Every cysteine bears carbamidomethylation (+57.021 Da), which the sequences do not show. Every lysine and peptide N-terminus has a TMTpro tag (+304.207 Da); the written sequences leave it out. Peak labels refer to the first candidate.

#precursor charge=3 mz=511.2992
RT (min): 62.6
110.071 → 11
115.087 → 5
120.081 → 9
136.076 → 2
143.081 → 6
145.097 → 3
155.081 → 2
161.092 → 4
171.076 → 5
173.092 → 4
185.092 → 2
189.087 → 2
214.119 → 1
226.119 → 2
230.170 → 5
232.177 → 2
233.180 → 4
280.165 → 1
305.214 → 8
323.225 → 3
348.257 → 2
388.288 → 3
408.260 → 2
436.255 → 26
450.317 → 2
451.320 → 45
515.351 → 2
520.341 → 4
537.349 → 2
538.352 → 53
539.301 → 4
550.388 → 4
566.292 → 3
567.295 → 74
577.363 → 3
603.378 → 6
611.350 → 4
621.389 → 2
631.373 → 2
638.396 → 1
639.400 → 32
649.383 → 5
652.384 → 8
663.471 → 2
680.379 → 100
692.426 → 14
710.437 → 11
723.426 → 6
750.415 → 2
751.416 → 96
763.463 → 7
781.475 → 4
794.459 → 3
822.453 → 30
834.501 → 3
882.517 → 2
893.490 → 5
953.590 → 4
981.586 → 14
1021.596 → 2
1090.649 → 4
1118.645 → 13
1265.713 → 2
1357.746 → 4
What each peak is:
451.32,y1 +K
538.35,y2 +S
639.40,y3 +T
710.44,y4 +A
781.48,y5 +A
436.26,b1 +M
567.30,b2 +M
680.38,b3 +L
751.42,b4 +A
822.45,b5 +A
893.49,b6 +A
520.34,y2-18
621.39,y3-18
692.43,y4-18
763.46,y5-18
834.50,y6-18
408.26,a1
539.30,a2
652.38,a3
723.43,a4
794.46,a5
115.09,int. AA-28
143.08,int. AA
145.10,int. AT-28
155.08,int. AT-18
161.09,int. TS-28
171.08,int. TS-18
173.09,int. AT
189.09,int. TS
214.12,int. AAA
305.21,intact tag
Potential peptides: {"MMLAAATSK": "almost certain"}
Theoretical neutral mass: 1530.8759 Da; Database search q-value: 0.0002; Neutral mass: 1530.876 Da

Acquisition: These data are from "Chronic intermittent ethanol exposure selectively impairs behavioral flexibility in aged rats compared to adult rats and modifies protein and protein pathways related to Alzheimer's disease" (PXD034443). Biological source: Rattus norvegicus. Proteolysis: trypsin. Mass spectrometer used: Q Exactive HF.